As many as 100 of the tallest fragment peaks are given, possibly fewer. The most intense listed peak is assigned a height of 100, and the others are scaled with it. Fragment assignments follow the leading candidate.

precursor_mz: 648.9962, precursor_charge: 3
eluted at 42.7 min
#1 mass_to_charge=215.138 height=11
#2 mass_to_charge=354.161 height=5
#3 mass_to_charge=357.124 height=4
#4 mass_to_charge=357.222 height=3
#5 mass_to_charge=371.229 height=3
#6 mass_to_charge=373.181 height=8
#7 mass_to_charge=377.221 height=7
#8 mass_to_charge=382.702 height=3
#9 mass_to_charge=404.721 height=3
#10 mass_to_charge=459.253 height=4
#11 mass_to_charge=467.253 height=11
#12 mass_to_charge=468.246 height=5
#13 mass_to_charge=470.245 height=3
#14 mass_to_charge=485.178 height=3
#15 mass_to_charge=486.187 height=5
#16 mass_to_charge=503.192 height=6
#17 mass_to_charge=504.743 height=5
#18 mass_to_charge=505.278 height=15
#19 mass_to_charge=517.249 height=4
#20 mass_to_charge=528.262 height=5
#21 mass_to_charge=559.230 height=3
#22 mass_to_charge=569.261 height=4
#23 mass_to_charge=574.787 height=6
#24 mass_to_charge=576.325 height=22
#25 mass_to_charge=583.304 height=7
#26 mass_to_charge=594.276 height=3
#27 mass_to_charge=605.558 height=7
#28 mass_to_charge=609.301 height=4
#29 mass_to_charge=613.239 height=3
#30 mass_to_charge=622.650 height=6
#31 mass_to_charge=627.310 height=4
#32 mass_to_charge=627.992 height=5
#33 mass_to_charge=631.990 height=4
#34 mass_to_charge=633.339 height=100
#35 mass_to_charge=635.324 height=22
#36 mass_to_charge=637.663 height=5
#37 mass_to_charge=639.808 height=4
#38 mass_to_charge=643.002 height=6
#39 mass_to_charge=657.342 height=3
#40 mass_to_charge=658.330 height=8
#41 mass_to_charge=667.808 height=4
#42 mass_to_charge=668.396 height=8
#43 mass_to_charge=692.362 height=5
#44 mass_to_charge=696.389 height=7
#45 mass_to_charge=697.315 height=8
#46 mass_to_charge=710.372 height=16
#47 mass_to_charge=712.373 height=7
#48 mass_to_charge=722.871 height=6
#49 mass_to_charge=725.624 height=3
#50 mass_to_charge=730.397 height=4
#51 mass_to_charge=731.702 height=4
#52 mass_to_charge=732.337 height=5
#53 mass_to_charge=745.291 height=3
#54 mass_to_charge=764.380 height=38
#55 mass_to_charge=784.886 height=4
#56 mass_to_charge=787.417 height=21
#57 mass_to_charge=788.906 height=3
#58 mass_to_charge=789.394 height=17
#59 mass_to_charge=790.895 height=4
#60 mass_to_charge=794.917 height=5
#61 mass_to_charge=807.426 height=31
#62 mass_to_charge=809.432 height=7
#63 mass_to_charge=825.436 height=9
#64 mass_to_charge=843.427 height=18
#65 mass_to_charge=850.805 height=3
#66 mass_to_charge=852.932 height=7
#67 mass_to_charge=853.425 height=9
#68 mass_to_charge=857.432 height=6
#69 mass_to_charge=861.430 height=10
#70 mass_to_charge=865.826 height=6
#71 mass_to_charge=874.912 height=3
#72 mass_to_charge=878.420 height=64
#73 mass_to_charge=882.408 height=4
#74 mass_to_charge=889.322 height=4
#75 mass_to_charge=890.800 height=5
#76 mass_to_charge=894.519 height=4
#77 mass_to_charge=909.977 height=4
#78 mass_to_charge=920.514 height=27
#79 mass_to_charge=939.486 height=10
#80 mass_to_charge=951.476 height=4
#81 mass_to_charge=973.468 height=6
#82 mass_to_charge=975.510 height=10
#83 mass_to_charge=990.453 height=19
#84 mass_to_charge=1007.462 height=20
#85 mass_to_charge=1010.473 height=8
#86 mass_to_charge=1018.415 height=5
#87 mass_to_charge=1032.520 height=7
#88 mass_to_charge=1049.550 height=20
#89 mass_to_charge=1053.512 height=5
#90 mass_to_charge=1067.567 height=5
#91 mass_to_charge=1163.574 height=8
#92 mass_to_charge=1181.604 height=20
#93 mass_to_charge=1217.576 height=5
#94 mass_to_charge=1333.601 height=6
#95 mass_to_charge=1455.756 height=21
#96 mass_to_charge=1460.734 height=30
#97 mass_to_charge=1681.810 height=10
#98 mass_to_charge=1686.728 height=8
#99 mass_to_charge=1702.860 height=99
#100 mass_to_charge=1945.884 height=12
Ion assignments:
| m/z | ion |
|---|---|
| 215.138 | a2 |
| 354.161 | b3-H2O |
| 371.229 | internal ELK |
| 377.221 | y3 |
| 467.253 | b4-H2O |
| 505.278 | y4 |
| 576.325 | y5 |
| 609.301 | y11²⁺ |
| 633.339 | y6 |
| 643.002 | precursor-H2O³⁺ |
| 710.372 | b6-H2O |
| 764.380 | y7 |
| 784.886 | b14²⁺ |
| 787.417 | y14²⁺ |
| 807.426 | b7-H2O |
| 825.436 | b7 |
| 843.427 | y15-NH3²⁺ |
| 878.420 | y8 |
| 920.514 | b8-H2O |
| 990.453 | y9-NH3 |
| 1007.462 | y9 |
| 1049.550 | b9-H2O |
| 1067.567 | b9 |
| 1163.574 | b10-H2O |
| 1181.604 | b10 |
| 1460.734 | y13 |
| 1681.810 | b15-H2O |
| 1702.860 | y15 |
Peptide call: EIELKDPLENMGAQMVK
Conf.: 99%
Molecular formula: C83H141N21O28S2 | Error: -1.5 ppm | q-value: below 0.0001 | Source protein: Chaperonin GroEL (groEL, A5FIV1) | Protein positions: 58-74 | Order not shown by the fragments: E1-I2, K5-D6, M15-K17

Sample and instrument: In terms of species, the sample is from Flavobacterium johnsoniae. The sample was digested using trypsin. The peptides were measured on timsTOF Pro.